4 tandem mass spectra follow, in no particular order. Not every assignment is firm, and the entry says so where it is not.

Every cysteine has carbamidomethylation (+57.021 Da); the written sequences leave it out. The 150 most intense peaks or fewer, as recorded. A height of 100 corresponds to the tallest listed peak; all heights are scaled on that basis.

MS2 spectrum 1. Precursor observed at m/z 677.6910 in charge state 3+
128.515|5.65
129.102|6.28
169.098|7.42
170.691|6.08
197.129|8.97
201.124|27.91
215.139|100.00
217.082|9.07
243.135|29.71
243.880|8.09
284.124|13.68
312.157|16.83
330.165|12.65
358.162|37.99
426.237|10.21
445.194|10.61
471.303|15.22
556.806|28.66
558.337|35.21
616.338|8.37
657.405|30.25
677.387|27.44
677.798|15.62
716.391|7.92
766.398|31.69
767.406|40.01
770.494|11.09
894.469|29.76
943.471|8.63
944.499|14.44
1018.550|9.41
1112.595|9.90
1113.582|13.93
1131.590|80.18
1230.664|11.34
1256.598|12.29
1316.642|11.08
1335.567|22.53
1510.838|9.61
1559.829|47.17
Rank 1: LEDISELVNSCLVSPARK with an M+1 precursor, probability 99%
Mods: only the fixed ones; Explained intensity: 61%
Assignments: y4 471.303, y5 558.337, y6 657.405, y7 770.494, y10 1131.590, y11 1230.664, y14 1559.829, y16 2+ 894.469, b2 243.135, b3 358.162, y1-H2O 129.102, y10-H2O 1113.582, a2 215.139, a3 330.165, PA internal 169.098, IS internal 201.124, SE internal 217.082, EDIS internal 445.194

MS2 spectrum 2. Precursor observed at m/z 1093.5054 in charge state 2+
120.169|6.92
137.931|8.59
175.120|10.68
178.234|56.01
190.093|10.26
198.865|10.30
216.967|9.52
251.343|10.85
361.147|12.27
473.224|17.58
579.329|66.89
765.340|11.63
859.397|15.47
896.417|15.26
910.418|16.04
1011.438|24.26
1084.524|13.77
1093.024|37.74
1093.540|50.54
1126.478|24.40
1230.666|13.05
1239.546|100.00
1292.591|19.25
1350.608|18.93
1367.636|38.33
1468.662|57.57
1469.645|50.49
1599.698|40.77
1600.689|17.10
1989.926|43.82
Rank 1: LTEELMTQLDDDSDGYLAR with an M+1 precursor, probability 99%
Mods: none; Explained intensity: 52%
Assignments: y1 175.120, y5 579.329, y8 896.417, y9 1011.438, y10 1126.478, y11 1239.546, y12 1367.636, y13 1468.662, y14 1599.698, b4 473.224, y12-NH3 1350.608, y14 isotope 1600.689

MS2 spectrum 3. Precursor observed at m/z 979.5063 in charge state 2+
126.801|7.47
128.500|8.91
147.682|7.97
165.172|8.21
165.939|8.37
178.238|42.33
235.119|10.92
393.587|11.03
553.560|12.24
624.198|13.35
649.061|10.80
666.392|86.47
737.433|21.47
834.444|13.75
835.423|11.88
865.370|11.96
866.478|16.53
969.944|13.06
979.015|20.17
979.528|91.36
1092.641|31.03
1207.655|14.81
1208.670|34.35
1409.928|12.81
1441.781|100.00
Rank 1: TSTPEPHDLLEAPPLSPR with an M+1 precursor, probability 90%
Mods: none; Explained intensity: 47%
Assignments: y6 666.392, y7 737.433, y8 866.478, y10 1092.641, y13 1441.781, y15 2+ 834.444, b8 865.370, PH internal 235.119

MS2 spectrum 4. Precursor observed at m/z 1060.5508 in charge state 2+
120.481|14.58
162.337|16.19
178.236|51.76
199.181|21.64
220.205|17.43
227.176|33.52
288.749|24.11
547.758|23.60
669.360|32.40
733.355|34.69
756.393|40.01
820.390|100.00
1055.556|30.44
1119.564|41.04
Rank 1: LLVN(deam)GQDFISLVSPDNM(ox)LK, probability 55%
Assignments: y6 733.355, y7 820.390, y10 1119.564, b2 227.176, y6-CH4SO 669.360, y7-CH4SO 756.393, a2 199.181

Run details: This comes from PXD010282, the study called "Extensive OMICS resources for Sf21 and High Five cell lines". Species in the dataset: Spodoptera frugiperda and Trichoplusia ni. The sample was digested using trypsin. The peak lists were processed by MaxQuant, which moves fragments of known charge to their 1+ m/z.